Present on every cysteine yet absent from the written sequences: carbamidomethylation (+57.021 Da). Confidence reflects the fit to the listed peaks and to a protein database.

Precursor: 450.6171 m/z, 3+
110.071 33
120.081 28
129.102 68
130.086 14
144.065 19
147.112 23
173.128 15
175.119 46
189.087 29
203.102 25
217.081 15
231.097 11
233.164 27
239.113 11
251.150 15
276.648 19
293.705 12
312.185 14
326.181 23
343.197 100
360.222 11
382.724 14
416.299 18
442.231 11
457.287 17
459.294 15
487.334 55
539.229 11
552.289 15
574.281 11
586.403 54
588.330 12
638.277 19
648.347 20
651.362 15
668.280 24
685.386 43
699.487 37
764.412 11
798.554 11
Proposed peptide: NKTHAVIVALKR
Posterior probability: 99%
Modifications: none
Elemental formula: C60H108N20O15
Theoretical neutral mass: 1348.8303 Da
Precursor error: -0.6 ppm
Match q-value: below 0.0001
Protein: Proteasome subunit alpha type (100118637, A0A7M7GCB5)
Residues: 40-51
Organism: Nasonia vitripennis
Observed mass: 1348.829 Da
Peak annotations:
110.071 33 imm(H)
120.081 28 n/a
129.102 68 n/a
130.086 14 n/a
144.065 19 n/a
147.112 23 n/a
173.128 15 n/a
175.119 46 y1
189.087 29 n/a
203.102 25 n/a
217.081 15 n/a
231.097 11 n/a
233.164 27 n/a
239.113 11 n/a
251.150 15 n/a
276.648 19 b5++
293.705 12 y5++
312.185 14 n/a
326.181 23 b6++
343.197 100 n/a
360.222 11 n/a
382.724 14 b7++
416.299 18 y3
442.231 11 n/a
457.287 17 n/a
459.294 15 n/a
487.334 55 y4
539.229 11 n/a
552.289 15 b5
574.281 11 n/a
586.403 54 y5
588.330 12 n/a
638.277 19 n/a
648.347 20 n/a
651.362 15 b6
668.280 24 n/a
685.386 43 n/a
699.487 37 y6
764.412 11 n/a
798.554 11 y7

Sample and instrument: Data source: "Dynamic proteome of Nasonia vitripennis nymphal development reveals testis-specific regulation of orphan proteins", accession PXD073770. The sample derives from Nasonia vitripennis. The sample was digested using trypsin. Tandem mass spectra were obtained on Q Exactive HF.